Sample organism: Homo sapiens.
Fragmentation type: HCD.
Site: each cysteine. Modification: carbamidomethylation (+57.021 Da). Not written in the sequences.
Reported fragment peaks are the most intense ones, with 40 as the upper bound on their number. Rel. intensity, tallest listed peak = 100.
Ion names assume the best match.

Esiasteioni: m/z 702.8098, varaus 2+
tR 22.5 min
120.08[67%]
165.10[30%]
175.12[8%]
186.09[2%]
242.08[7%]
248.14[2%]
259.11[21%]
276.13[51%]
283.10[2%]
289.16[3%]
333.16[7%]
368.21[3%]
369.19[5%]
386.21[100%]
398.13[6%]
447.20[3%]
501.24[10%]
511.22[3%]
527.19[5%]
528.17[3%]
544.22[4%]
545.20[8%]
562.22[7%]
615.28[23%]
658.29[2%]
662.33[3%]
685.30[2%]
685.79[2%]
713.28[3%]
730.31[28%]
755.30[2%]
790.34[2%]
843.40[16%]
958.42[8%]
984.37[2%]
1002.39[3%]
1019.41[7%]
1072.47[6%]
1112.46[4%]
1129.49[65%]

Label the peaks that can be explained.
175.12 is y1 +R; 289.16 is y2 +N; 386.21 is y3 +P; 501.24 is y4 +D; 615.28 is y5 +N; 730.31 is y6 +D; 843.40 is y7 +L; 958.42 is y8 +D; 1072.47 is y9 +N; 1129.49 is y10 +G; 276.13 is b2 +FQ; 333.16 is b3 +G; 447.20 is b4 +N; 562.22 is b5 +D; 790.34 is b7 +LD; 1019.41 is b9 +ND; 368.21 is y3-H2O; 369.19 is y3-NH3; 713.28 is y6-NH3; 1112.46 is y10-NH3; 259.11 is b2-NH3; 544.22 is b5-H2O; 545.20 is b5-NH3; 658.29 is b6-NH3; 248.14 is a2; 120.08 is Imm-F

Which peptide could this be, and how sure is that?
FQGNDLDNDPNR, firm, 99%

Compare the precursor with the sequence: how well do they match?
Compared with the calculated m/z (702.8106), the error amounts to -1.1 ppm.